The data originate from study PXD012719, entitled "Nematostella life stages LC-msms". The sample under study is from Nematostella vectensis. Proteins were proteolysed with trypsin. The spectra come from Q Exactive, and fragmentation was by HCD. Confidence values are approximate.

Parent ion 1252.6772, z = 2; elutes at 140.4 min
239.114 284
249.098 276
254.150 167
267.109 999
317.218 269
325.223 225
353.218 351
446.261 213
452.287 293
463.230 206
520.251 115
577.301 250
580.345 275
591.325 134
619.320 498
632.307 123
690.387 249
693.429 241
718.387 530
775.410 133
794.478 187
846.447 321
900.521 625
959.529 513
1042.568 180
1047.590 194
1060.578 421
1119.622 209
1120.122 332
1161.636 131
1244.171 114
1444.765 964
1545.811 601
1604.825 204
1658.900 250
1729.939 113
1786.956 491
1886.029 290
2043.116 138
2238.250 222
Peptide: HEPVGVVGAITPWNFPLLMEGLK
Certainty: confident, 99%
Modifications: none | Error: +4.0 ppm | Precursor neutral mass: 2503.340 Da
Peak identities: 239.114: a2, 249.098: b2-H2O, 254.150: int(PVG), 267.109: b2, 317.218: y3, 353.218: int(PVGV), 446.261: y4, 452.287: int(PVGVV), 463.230: b4, 520.251: b5, 577.301: y5, 591.325: a6, 619.320: b6, 690.387: y6, 718.387: b7, 775.410: b8, 846.447: b9, 900.521: y8, 959.529: b10, 1042.568: b11-H2O, 1047.590: y9, 1060.578: b11, 1119.622: y21²⁺, 1120.122: y21²⁺ M+1, 1161.636: y10, 1444.765: y12, 1545.811: y13, 1604.825: b15, 1658.900: y14, 1729.939: y15, 1786.956: y16, 1886.029: y17, 2238.250: y21